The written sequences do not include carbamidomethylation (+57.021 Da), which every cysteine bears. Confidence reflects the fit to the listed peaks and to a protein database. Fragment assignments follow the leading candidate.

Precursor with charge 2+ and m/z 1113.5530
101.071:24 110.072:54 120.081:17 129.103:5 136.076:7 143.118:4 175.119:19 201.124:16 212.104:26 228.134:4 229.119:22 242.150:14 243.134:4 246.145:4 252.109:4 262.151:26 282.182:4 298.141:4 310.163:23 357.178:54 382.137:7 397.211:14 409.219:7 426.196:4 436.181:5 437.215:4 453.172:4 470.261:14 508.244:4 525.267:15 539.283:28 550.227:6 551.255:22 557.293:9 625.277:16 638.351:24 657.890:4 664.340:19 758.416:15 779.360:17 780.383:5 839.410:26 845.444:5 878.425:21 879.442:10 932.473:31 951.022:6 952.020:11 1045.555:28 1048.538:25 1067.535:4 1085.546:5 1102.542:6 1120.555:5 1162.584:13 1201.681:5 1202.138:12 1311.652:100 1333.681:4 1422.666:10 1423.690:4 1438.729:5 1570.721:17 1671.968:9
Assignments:
imm Q	101.071
imm F	120.081
y1-H2O+	129.103
a2+	201.124
b2+	229.119
b3+	357.178
b4+	470.261
b5-H2O+	539.283
b5+	557.293
y5+	625.277
b6-H2O+	638.351
y7+	839.410
y9-H2O+	1067.535
y9+	1085.546
y11+	1311.652
y12-NH3+	1422.666
y13+	1570.721
Proposed sequence: DLQLSVMQPEFVTLFDSEK
Probability correct: 0.99
Could also be: none
Modifications: none | Formula: C100H156N22O33S | Calculated monoisotopic mass: 2225.0926 Da | Error: -0.5 ppm | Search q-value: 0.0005 | Protein: Ubiquitin-activating enzyme E1, putative (Tb08.26A17.680, Q57XC5) | Position in protein: 293-311 | Taxon: Trypanosoma brucei | Measured neutral mass: 2225.091 Da

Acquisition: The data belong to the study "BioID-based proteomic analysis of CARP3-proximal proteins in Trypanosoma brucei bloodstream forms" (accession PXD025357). The sample analysed here came from Trypanosoma brucei. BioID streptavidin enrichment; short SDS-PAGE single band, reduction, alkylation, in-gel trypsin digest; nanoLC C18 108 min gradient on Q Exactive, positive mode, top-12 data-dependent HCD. Conditions of this sample: material: cells; time: bloodstream form. Cleaved with trypsin. The instrument used was Q Exactive. Multiply charged fragments may be listed at their singly charged m/z, since the data were charge-deconvoluted.